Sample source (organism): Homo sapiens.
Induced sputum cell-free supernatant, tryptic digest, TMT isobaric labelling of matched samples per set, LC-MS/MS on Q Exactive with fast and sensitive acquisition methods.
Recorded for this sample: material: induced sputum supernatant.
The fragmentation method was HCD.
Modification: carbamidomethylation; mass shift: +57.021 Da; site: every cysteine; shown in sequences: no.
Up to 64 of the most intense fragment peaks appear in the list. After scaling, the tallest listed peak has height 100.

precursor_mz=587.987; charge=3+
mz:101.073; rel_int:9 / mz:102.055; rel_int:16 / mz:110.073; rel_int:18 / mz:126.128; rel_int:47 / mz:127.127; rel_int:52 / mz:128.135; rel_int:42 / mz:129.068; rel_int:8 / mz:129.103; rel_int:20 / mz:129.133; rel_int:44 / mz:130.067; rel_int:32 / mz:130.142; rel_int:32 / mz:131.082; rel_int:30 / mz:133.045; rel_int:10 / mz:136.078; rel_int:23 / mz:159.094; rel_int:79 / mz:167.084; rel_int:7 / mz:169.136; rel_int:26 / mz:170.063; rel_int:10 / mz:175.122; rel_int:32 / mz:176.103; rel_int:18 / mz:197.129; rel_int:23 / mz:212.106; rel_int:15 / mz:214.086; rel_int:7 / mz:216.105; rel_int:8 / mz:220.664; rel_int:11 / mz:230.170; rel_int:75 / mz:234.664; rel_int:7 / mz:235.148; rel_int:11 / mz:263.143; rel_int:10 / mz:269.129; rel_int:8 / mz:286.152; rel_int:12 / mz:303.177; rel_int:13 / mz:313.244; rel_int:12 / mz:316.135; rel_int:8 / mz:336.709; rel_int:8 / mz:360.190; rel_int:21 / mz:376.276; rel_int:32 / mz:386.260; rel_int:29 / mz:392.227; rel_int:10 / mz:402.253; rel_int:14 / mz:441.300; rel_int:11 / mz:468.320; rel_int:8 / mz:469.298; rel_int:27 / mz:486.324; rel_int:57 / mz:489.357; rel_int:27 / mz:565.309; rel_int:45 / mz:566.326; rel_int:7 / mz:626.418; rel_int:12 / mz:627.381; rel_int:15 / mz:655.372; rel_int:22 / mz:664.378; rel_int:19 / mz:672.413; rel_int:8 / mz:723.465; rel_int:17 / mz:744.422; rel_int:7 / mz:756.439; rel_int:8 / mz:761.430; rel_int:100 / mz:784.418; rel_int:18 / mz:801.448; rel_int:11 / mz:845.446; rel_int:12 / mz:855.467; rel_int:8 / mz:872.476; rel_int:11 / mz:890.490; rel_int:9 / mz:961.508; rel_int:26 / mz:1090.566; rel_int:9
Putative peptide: TKQKWEAEPVYVQR
Posterior probability: 0.90
Molecular formula: C80H124N22O23
Monoisotopic mass: 1760.9210 Da
Precursor neutral mass: 1760.939 Da
Residues the ladder does not order: T1-W5
Assignments:
mz,ion
101.073,immonium Q
102.055,immonium E
136.078,immonium Y
159.094,immonium W
175.122,y1
235.148,b4-NH3²⁺
286.152,y2-NH3
303.177,y2
402.253,y3
565.309,y4
655.372,b5-NH3
664.378,y5
744.422,y6-NH3
761.430,y6
784.418,b6-NH3
872.476,b7
890.490,y7
961.508,y8
1090.566,y9